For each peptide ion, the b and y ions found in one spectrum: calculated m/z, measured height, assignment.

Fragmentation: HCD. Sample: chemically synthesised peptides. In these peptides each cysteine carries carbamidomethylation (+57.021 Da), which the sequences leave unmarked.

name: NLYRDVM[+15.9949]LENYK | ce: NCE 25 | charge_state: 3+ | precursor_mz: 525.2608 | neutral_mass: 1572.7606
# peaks
  147.1128; 2 (y1)
  228.1343; 10 (b2)
  310.1761; 2 (y2)
  333.6765; 1 (y5++)
  407.1942; 4 (y6++)
  424.2191; 3 (y3)
  454.7184; 2 (b7++)
  456.7284; 3 (y7++)
  514.2419; 14 (y8++)
  553.2617; 7 (y4)
  592.2924; 9 (y9++)
  662.3256; 3 (b5)
  666.3457; 17 (y5)
  673.8241; 100 (y10++)
  730.3661; 10 (y11++)
  761.3940; 2 (b6)
  813.3811; 4 (y6)

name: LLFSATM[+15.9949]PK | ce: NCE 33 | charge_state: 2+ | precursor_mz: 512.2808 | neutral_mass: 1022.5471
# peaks
  147.1128; 6 (y1)
  227.1754; 47 (b2)
  244.1656; 28 (y2)
  374.2438; 2 (b3)
  391.2010; 10 (y3)
  399.1967; 3 (y7++)
  492.2487; 14 (y4)
  563.2858; 25 (y5)
  650.3178; 66 (y6)
  780.3961; 3 (b7)
  797.3862; 100 (y7)
  910.4703; 12 (y8)

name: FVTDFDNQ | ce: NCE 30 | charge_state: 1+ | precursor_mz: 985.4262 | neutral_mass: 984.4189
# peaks
  147.0764; 28 (y1)
  247.1441; 100 (b2)
  261.1194; 42 (y2)
  348.1918; 24 (b3)
  376.1463; 19 (y3)
  463.2187; 66 (b4)
  523.2147; 16 (y4)
  610.2871; 20 (b5)
  725.3141; 26 (b6)
  739.2893; 9 (y6)
  839.3570; 12 (b7)

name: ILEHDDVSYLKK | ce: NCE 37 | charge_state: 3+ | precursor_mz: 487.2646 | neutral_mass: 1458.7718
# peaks
  147.1128; 72 (y1)
  227.1754; 17 (b2)
  275.2078; 100 (y2)
  276.1812; 4 (y4++)
  319.6972; 5 (y5++)
  362.1690; 16 (b6++)
  388.2918; 50 (y3)
  493.2769; 8 (b4)
  551.3552; 31 (y4)
  552.7878; 91 (y9++)
  608.3038; 34 (b5)
  617.3091; 11 (y10++)
  638.3872; 62 (y5)
  673.8512; 17 (y11++)
  723.3308; 54 (b6)
  737.4556; 19 (y6)
  822.3992; 7 (b7)
  852.4825; 20 (y7)
  909.4312; 3 (b8)
  967.5095; 54 (y8)
  1072.4945; 8 (b9)
  1104.5684; 13 (y9)

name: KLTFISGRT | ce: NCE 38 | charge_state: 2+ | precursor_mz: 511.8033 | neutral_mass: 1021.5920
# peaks
  120.0655; 36 (y1)
  242.1863; 18 (b2)
  276.1666; 5 (y2)
  333.1881; 8 (y3)
  343.2340; 5 (b3)
  420.2201; 28 (y4)
  452.2742; 3 (b8++)
  533.3042; 31 (y5)
  680.3726; 59 (y6)
  781.4203; 100 (y7)
  894.5043; 46 (y8)

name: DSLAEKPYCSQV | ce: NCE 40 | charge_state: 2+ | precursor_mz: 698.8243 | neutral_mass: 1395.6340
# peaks
  118.0863; 18 (y1)
  203.0663; 84 (b2)
  246.1448; 18 (y2)
  316.1503; 100 (b3)
  333.1768; 8 (y3)
  387.1874; 51 (b4)
  493.2075; 16 (y4)
  516.2300; 12 (b5)
  644.3250; 8 (b6)
  741.3777; 8 (b7)
  753.3236; 31 (y6)
  881.4186; 16 (y7)
  1081.4983; 10 (y9)

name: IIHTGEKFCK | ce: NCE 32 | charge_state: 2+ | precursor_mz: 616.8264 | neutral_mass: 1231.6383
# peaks
  147.1128; 7 (y1)
  227.1754; 6 (b2)
  307.1435; 15 (y2)
  364.2343; 27 (b3)
  435.2129; 2 (y7++)
  454.2119; 10 (y3)
  465.2820; 5 (b4)
  503.7424; 100 (y8++)
  543.7737; 3 (b9++)
  560.2844; 15 (y9++)
  582.3068; 7 (y4)
  651.3461; 4 (b6)
  711.3494; 3 (y5)
  768.3709; 24 (y6)
  779.4410; 3 (b7)
  869.4186; 45 (y7)
  926.5094; 2 (b8)
  1006.4775; 27 (y8)
  1086.5400; 2 (b9)
  1119.5615; 1 (y9)

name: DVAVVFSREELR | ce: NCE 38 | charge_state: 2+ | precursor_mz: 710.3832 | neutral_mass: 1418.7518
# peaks
  175.1190; 54 (y1)
  215.1026; 87 (b2)
  286.1397; 100 (b3)
  288.2030; 74 (y2)
  385.2082; 31 (b4)
  395.2143; 2 (y6++)
  417.2456; 10 (y3)
  468.7485; 6 (y7++)
  484.2766; 3 (b5)
  518.2827; 3 (y8++)
  546.2882; 8 (y4)
  567.8170; 3 (y9++)
  603.3355; 14 (y10++)
  652.8697; 53 (y11++)
  789.4213; 3 (y6)
  874.4781; 3 (b8)
  936.4897; 7 (y7)
  1003.5208; 6 (b9)
  1035.5582; 7 (y8)
  1132.5634; 27 (b10)
  1205.6637; 2 (y10)
  1245.6473; 6 (b11)

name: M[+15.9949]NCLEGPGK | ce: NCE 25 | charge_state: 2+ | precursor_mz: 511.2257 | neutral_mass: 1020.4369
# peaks
  147.1128; 25 (y1)
  204.1343; 9 (y2)
  262.0856; 39 (b2)
  301.1870; 32 (y3)
  358.2085; 100 (y4)
  422.1162; 25 (b3)
  487.2511; 55 (y5)
  535.2003; 13 (b4)
  600.3351; 46 (y6)
  664.2429; 22 (b5)
  721.2643; 3 (b6)
  760.3658; 65 (y7)
  874.4088; 26 (y8)